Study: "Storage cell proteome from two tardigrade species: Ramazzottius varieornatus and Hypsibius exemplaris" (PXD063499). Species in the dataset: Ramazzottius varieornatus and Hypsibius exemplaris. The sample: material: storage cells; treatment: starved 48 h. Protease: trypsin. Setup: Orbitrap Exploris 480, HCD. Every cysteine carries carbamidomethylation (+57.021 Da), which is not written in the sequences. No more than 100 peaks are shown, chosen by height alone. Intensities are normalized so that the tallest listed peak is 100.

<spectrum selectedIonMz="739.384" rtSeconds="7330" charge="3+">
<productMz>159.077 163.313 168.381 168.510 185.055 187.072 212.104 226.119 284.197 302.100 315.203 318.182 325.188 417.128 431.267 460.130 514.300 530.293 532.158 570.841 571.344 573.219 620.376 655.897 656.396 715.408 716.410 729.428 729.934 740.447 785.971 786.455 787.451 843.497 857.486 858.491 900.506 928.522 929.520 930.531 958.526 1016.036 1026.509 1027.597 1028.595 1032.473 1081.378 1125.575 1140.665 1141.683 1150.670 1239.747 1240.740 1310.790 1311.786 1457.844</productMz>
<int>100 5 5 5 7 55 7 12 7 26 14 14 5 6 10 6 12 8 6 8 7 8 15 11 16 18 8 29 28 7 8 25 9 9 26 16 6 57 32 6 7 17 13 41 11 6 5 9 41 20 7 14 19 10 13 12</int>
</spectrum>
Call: DADDDNLFAVLVAAAGKNTPAK
Estimated confidence: 0.90
Runners-up: n/a
PTMs: none
Monoisotopic mass: 2215.1121 Da
Species: Ramazzottius varieornatus
Assignments: a2 = 159.08 | b2 = 187.07 | AVL internal = 284.20 | b3 = 302.10 | y3 = 315.20 | FAV internal = 318.18 | b4 = 417.13 | LFAV internal = 431.27 | DDDN internal = 460.13 | y11(2+) = 514.30 | y5 = 530.29 | b5 = 532.16 | y12(2+) = 570.84 | y12(2+) M+1 = 571.34 | y13(2+) = 620.38 | y14(2+) = 655.90 | y14(2+) M+1 = 656.40 | y7 = 715.41 | y7 M+1 = 716.41 | y15(2+) = 729.43 | y15(2+) M+1 = 729.93 | y16(2+) = 785.97 | y8 = 786.46 | y9 = 857.49 | y9 M+1 = 858.49 | y18(2+) = 900.51 | y10 = 928.52 | y10 M+1 = 929.52 | y10 M+2 = 930.53 | b21-H2O(2+) = 1026.51 | y11 = 1027.60 | y11 M+1 = 1028.60 | y12 = 1140.67 | y13 = 1239.75 | y13 M+1 = 1240.74 | y14 = 1310.79 | y14 M+1 = 1311.79 | y15 = 1457.84